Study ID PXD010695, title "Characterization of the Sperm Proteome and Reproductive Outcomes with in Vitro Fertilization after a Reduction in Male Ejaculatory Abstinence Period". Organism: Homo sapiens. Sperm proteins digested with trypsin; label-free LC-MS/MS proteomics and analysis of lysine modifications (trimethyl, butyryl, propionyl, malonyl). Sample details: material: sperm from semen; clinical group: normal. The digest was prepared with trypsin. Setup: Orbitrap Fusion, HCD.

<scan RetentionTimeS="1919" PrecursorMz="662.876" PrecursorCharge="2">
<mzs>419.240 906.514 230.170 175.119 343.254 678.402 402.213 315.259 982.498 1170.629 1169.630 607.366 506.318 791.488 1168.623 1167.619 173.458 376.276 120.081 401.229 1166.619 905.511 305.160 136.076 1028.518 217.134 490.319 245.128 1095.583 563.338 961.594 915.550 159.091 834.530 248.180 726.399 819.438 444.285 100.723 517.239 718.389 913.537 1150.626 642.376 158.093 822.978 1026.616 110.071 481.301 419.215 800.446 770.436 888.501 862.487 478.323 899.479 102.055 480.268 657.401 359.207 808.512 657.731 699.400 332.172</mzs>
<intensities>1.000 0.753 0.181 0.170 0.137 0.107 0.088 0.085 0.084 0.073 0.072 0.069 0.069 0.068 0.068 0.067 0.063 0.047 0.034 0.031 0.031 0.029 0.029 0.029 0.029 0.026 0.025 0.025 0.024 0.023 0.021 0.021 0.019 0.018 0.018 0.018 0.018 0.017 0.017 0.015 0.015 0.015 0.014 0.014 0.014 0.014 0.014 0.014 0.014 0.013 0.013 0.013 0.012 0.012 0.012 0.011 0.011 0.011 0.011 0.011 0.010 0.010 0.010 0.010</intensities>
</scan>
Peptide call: [TMT6plex]-IYTALDPFR (almost certain)
Molecular formula: C60[13C]4H98N13[15N]O16
Calculated monoisotopic mass: 1323.7390 Da
Bonds covered: 7 of 8
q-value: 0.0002
From protein: F-box/WD repeat-containing protein 10 (FBXW10, Q5XX13)
Organism: Homo sapiens
Precursor neutral mass: 1323.737 Da
Labelled peaks: F immonium = 120.08; Y immonium = 136.08; y1-NH3 = 158.09; y1 = 175.12; internal-PF-CO = 217.13; tag ion = 230.17; internal-PF = 245.13; y2-NH3 = 305.16; a1 = 315.26; b1 = 343.25; y3-H2O = 401.23; y3-NH3 = 402.21; y3 = 419.24; a2 = 478.32; b2 = 506.32; y4-NH3 = 517.24; b3 = 607.37; b4 = 678.40; y6 = 718.39; b5 = 791.49; y7 = 819.44; b6-H2O = 888.50; b6 = 906.51; y8 = 982.50; b8 = 1150.63